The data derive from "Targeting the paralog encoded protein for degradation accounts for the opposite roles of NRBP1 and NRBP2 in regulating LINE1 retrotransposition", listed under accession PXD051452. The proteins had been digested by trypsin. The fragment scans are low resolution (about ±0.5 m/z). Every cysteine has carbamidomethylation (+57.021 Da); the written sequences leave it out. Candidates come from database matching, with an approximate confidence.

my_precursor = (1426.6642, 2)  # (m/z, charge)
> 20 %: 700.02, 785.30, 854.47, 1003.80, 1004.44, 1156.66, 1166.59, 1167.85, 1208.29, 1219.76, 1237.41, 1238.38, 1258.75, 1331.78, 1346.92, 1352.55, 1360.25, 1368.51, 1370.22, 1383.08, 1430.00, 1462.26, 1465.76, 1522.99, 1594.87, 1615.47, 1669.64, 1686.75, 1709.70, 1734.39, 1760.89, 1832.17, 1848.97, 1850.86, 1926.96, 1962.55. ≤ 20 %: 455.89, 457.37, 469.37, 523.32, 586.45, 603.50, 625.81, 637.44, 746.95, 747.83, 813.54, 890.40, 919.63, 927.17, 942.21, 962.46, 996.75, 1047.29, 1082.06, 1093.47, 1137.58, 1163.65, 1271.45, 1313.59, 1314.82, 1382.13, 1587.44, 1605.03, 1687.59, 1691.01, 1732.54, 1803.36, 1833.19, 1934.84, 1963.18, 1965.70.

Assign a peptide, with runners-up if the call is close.
VQEDIDINTDDELDAYIEDLITKGD (99%)

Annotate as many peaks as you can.
b6: 700.02
b7: 813.54
y8: 890.40
b8: 927.17
y9: 1003.80
y10: 1166.59
y11-H2O: 1219.76
y11: 1237.41
b11: 1258.75
y23^2: 1313.59
b23^2: 1331.78
y12: 1352.55
b24^2: 1360.25
y13: 1465.76
y14: 1594.87
b14: 1615.47
b15: 1686.75
b15 13C: 1687.59
y15: 1709.70
a17: 1934.84